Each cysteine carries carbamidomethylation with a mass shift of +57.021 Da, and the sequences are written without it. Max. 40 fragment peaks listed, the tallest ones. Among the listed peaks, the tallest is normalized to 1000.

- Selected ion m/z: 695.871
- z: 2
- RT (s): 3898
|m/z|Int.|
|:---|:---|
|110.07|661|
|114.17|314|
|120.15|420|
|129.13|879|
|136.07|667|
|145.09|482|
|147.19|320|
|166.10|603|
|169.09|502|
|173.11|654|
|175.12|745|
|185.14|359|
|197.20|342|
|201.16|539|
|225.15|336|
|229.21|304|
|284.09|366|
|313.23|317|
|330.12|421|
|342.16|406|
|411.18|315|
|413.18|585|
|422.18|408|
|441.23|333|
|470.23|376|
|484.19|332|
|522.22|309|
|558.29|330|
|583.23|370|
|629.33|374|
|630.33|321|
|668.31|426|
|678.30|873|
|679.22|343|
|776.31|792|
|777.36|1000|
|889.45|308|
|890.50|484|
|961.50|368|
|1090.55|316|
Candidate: TAEEAIFAAQLAR (very strong)
Modified residues: none | Theoretical neutral mass: 1389.7252 Da | Cleavages seen: 6 of 12 | Measured neutral mass: 1389.727 Da
Fragment annotation: Imm-F 120.15 | a2 145.09 | b2 173.11 | y1 175.12 | b3-H2O 284.09 | b4-H2O 413.18 | b5-H2O 484.19 | y5 558.29 | y6 629.33 | y7 776.31 | y8 889.45

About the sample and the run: The enzyme used for digestion was trypsin. Source instrument: Orbitrap Fusion Lumos. The fragment scans are low resolution (about ±0.5 m/z).